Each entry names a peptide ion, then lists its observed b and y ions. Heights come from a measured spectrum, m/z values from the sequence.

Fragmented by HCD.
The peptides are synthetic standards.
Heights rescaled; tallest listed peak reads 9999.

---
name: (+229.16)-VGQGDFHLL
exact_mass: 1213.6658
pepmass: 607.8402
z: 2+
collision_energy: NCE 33
mzs: [245.19, 329.24, 382.24, 386.26, 485.75, 514.32, 529.31, 542.29, 571.34, 686.37, 833.44, 970.49]
intensities: [400, 300, 700, 100, 9999, 200, 600, 2099, 100, 4399, 6098, 600]
label: ["y2", "b1", "y3", "b2", "b7++", "b3", "y4", "b8++", "b4", "b5", "b6", "b7"]

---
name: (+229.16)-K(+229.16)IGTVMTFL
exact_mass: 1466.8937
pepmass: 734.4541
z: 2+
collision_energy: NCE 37
mzs: [132.10, 279.17, 380.22, 429.79, 479.33, 544.85, 587.43, 595.37, 668.91, 700.51, 757.53, 858.58, 957.65, 1088.69, 1189.74]
intensities: [200, 1999, 200, 6000, 9501, 9999, 1600, 6201, 800, 500, 500, 1500, 1400, 1000, 400]
label: ["y1", "y2", "y3", "b4++", "b5++", "b6++", "b1", "b7++", "b8++", "b2", "b3", "b4", "b5", "b6", "b7"]

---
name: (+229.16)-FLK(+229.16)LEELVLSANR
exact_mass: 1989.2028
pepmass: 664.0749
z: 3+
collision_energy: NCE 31
mzs: [175.12, 289.16, 360.20, 377.24, 424.29, 447.23, 480.84, 490.32, 545.36, 560.32, 609.88, 659.38, 666.42, 715.95, 750.95, 772.50, 807.49, 816.01, 851.53, 901.51, 908.55, 1030.55, 1143.64]
intensities: [3798, 600, 600, 1800, 3000, 1999, 3501, 1100, 7997, 3501, 9599, 3701, 9198, 9999, 2199, 8598, 5297, 3300, 700, 4799, 3999, 2500, 1700]
label: ["y1", "y2", "y3", "b1", "b3++", "y4", "b4++", "b2", "b5++", "y5", "b6++", "y6", "b7++", "b8++", "y11++", "b9++", "y12++", "b10++", "b11++", "y8", "b12++", "y9", "y10"]

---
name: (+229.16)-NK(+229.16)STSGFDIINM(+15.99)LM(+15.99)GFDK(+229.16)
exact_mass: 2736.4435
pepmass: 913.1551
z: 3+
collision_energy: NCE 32
mzs: [344.21, 351.24, 376.28, 394.76, 421.72, 445.28, 478.26, 488.80, 491.30, 517.31, 551.78, 590.84, 608.80, 638.37, 648.35, 665.34, 695.39, 704.90, 761.44, 818.46, 842.43, 891.98, 948.52, 955.51, 976.58, 1022.04, 1050.55, 1102.55, 1216.59, 1295.70, 1408.78, 1521.87]
intensities: [100, 100, 2800, 100, 200, 200, 200, 300, 1500, 200, 100, 500, 300, 800, 9999, 100, 3701, 5200, 3300, 3601, 1600, 1300, 800, 900, 100, 200, 100, 200, 300, 800, 300, 300]
label: ["b1", "b2++", "y1", "b3++", "y5++", "b4++", "y6++", "b5++", "y2", "b6++", "y7++", "b7++", "y8++", "y3", "b8++", "y9++", "y4", "b9++", "b10++", "b11++", "y5", "b12++", "b13++", "y6", "b5", "b14++", "b15++", "y7", "y8", "b8", "b9", "b10"]